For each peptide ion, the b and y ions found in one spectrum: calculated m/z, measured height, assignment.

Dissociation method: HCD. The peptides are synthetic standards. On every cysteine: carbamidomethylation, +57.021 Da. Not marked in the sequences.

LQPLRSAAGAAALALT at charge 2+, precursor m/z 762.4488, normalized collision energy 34
120.066|4 y1, 233.150|23 y2, 242.150|98 b2, 304.187|2 y3, 339.203|3 b3, 417.271|1 y4,
419.251|3 b8(2+), 447.761|8 b9(2+), 452.287|1 b4, 483.280|55 b10(2+), 518.799|100 b11(2+), 536.809|1 y12(2+),
554.317|59 b12(2+), 608.388|4 b5, 610.859|5 b13(2+), 646.378|1 b14(2+), 695.420|2 b6, 766.457|4 b7,
837.494|7 b8, 894.516|4 b9, 965.553|13 b10, 1036.590|19 b11, 1072.611|1 y12, 1107.627|64 b12,
1220.711|14 b13, 1282.748|18 y14, 1291.748|19 b14, 1404.832|1 b15

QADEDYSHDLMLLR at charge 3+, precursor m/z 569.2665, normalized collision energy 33
175.119|53 y1, 200.103|7 b2, 288.203|22 y2, 401.287|44 y3, 449.252|76 y7(2+), 492.768|55 y8(2+),
532.328|51 y4, 574.300|51 y9(2+), 631.814|64 y10(2+), 645.412|59 y5, 696.335|27 y11(2+), 753.848|54 y12(2+),
760.439|100 y6, 789.367|16 y13(2+), 897.497|31 y7, 984.530|21 y8

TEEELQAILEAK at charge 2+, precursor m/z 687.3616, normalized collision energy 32
147.113|10 y1, 218.150|32 y2, 231.098|100 b2, 347.193|21 y3, 360.140|28 b3, 460.277|48 y4,
489.183|18 b4, 573.361|28 y5, 602.267|4 b5, 644.398|52 y6, 730.325|2 b6, 772.456|51 y7,
801.362|6 b7, 885.540|44 y8, 914.447|2 b8, 1014.583|33 y9, 1143.626|62 y10, 1272.668|2 y11